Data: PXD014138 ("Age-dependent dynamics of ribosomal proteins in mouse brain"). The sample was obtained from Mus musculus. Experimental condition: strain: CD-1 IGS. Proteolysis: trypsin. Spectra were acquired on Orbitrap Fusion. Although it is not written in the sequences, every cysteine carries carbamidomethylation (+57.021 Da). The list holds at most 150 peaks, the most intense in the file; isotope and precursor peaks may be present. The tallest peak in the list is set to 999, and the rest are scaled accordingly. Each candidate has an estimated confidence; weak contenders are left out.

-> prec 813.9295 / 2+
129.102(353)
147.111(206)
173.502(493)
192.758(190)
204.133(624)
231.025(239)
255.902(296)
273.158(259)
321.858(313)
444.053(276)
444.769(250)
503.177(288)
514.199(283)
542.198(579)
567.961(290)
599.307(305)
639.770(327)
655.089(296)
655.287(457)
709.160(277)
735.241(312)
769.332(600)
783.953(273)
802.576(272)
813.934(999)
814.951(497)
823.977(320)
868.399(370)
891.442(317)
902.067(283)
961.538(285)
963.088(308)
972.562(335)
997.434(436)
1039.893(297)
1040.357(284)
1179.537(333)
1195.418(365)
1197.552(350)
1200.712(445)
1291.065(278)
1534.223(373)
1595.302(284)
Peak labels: y1-18 (129.102), y1 (147.111), y2 (204.133), b4 (542.198), b5 (655.287), b6 (769.332), b7 (868.399), y9 (972.562), b8 (997.434), b10-18 (1179.537), b10 (1197.552)
Interpretation: (fo)-DFNHINVELSLLGK (0.40)
Neutral mass: 1625.844 Da